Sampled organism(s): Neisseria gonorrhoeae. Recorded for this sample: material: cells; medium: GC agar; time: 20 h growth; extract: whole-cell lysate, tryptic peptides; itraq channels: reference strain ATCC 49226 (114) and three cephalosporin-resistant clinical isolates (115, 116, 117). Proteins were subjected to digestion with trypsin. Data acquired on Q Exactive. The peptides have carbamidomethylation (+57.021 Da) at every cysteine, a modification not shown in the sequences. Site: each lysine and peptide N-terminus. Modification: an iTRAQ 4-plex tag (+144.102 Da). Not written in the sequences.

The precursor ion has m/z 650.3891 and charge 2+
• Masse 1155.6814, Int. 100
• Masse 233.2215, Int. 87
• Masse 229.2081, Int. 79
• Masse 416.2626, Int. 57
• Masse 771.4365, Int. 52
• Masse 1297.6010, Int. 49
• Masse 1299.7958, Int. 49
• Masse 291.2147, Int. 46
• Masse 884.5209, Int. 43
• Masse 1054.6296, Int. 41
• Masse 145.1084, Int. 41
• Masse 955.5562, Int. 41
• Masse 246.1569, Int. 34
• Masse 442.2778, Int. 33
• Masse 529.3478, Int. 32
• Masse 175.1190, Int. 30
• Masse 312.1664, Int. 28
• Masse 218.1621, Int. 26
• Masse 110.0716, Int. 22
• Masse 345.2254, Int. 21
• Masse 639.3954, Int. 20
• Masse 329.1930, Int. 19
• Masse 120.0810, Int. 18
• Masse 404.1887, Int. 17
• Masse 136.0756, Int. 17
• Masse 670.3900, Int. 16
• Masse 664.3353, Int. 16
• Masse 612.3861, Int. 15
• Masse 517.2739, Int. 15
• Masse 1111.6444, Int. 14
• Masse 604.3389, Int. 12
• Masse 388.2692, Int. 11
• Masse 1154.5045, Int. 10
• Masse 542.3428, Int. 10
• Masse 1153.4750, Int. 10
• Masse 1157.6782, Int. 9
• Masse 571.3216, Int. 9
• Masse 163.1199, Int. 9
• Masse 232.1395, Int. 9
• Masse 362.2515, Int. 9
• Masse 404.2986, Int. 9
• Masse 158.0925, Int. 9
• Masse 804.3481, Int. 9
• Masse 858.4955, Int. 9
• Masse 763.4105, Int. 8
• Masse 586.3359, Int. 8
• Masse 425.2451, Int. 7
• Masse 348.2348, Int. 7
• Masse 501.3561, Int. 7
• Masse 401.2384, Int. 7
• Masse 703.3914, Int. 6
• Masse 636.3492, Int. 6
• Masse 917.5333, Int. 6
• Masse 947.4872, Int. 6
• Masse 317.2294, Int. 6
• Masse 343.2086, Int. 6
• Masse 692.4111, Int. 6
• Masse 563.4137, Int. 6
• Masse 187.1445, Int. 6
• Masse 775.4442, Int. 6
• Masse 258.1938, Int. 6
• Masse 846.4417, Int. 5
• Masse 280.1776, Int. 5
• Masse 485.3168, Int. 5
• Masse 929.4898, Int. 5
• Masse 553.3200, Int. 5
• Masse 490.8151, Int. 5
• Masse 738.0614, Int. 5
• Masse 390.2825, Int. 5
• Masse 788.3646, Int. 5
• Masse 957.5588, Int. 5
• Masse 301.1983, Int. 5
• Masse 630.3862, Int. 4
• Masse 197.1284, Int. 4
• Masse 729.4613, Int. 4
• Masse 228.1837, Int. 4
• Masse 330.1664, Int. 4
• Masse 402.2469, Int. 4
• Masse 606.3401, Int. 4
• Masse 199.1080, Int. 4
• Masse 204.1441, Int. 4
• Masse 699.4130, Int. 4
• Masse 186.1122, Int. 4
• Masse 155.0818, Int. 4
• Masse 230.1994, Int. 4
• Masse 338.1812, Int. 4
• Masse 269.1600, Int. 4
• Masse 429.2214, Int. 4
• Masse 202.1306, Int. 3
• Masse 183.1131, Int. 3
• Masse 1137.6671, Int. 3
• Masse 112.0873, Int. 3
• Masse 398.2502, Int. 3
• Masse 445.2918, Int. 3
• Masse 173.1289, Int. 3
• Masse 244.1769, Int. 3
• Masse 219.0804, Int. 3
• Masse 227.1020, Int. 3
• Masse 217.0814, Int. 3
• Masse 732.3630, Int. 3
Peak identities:
112.0873 imm. R-NH3
145.1084 tag ion
158.0925 y1-NH3+
175.1190 y1+
218.1621 a1+
232.1395 y2+
246.1569 b1+
312.1664 y3-NH3+
317.2294 a2+
329.1930 y3+
330.1664 internal TVE
345.2254 b2+
388.2692 a3+
398.2502 b3-H2O+
416.2626 b3+
442.2778 y4+
529.3478 b4+
571.3216 y5+
612.3861 b5-H2O+
670.3900 y6+
729.4613 b6+
771.4365 y7+
884.5209 y8+
955.5562 y9+
1054.6296 y10+
Assignment: TVALTVELPGR, secure, 99%
Theoretical neutral mass: 1298.7680 Da | Mass error: -3.3 ppm | Share of listed intensity explained: 40% | Backbone bonds with an ion: 10 of 10 | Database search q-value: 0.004 | Neutral mass: 1298.764 Da | Specificity: one end was not made by the enzyme | Order taken from the database: none